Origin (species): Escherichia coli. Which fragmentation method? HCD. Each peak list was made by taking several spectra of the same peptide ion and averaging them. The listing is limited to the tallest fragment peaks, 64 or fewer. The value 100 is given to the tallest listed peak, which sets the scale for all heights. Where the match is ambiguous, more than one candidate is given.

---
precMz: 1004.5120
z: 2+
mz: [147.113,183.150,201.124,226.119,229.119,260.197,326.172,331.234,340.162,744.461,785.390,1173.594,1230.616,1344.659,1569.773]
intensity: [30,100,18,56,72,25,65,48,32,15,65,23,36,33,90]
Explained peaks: y1 147.113, y2 260.197, y3 331.234, y7 744.461, y11 1173.594, y12 1230.616, y13 1344.659, y15 1569.773, y15²⁺ 785.390, b2 229.119, b3 326.172, a2 201.124, internal PQ 226.119, internal PQN 340.162
Suggested sequence: VEPIPQNGPC[Carbamidomethyl]GDNSLVALK
Match probability: 99%
Theoretical neutral mass: 2007.0095 Da | Share of listed intensity explained: 86% | Source protein: Uncharacterized protein YejG (yejG, P0AD21) | Location: 27-45